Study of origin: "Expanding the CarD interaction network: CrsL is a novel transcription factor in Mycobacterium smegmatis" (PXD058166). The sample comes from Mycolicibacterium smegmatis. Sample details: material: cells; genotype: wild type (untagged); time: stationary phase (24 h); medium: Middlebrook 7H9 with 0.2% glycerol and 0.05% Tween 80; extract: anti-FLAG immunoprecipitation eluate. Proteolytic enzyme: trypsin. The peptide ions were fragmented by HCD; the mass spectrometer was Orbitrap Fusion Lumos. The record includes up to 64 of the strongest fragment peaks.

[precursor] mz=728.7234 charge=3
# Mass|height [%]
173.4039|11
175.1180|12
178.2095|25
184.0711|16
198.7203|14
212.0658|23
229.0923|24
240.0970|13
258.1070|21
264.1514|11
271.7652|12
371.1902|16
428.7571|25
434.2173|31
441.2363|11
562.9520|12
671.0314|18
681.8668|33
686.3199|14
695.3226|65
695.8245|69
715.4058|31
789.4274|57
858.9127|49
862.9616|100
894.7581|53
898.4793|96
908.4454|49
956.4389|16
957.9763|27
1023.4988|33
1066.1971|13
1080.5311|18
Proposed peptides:
1) SSTLAFSKPFFDQGLLNRR (prob. 0.90)
Modifications: none
Chemical formula: C99H154N28O28
Theoretical neutral mass: 2183.1487 Da
Precursor mass error: -0.2 ppm
Explained intensity: 35%
Cleavages seen: 6 of 18
Precursor neutral mass: 2183.148 Da
Identified fragments: 175.1180: y1, 258.1070: b3-H2O, 371.1902: b4-H2O, 428.7571: y7 2+, 681.8668: y11 2+, 789.4274: y13 2+, 862.9616: y14 2+, 898.4793: y15 2+